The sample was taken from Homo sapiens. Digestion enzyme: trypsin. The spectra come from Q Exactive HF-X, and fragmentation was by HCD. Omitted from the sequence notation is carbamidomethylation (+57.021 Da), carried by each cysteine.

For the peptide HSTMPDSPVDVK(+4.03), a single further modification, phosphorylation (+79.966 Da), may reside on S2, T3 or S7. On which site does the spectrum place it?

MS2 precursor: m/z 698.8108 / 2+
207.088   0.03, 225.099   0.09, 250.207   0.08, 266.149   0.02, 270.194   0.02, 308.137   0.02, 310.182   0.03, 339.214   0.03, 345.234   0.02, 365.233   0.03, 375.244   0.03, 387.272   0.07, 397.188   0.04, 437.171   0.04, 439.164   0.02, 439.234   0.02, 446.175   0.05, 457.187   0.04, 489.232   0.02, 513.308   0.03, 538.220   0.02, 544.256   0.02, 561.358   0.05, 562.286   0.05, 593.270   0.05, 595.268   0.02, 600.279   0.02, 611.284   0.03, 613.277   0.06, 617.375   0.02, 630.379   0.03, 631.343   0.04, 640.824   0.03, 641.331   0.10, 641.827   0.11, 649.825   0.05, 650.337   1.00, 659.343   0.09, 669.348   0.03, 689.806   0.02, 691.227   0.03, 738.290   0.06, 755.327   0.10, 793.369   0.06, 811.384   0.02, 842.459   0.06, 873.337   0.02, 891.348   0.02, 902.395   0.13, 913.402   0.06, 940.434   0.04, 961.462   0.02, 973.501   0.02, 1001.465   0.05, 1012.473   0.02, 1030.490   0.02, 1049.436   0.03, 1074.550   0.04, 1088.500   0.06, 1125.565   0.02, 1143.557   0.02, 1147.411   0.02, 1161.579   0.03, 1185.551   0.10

Agreement with b4 at 457.187 and y8 at 940.434 is found for S7 but not for T3. Localization to S7 is in line with b2 at 225.099, b4 at 457.187 and y8 at 940.434; localization to S2 is not. S7 is the site: HSTMPDS(+79.97)PVDVK(+4.03).

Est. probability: 99%
Annotation: b2 at 225.099, y2 at 250.207, y8-H3PO4 at 842.459, b7-H3PO4 at 738.290, y5 at 561.358, p-H3PO4²⁺ at 649.825, b4 at 457.187, y8 at 940.434, y10-H3PO4 at 1074.550, y3 at 365.233, b2-H2O at 207.088, y11-H3PO4 at 1161.579, b10-H3PO4 at 1049.436, y6-H3PO4 at 630.379, p-H2O²⁺ at 689.806, b10 at 1147.411, y9-H3PO4 at 973.501, b3-H2O at 308.137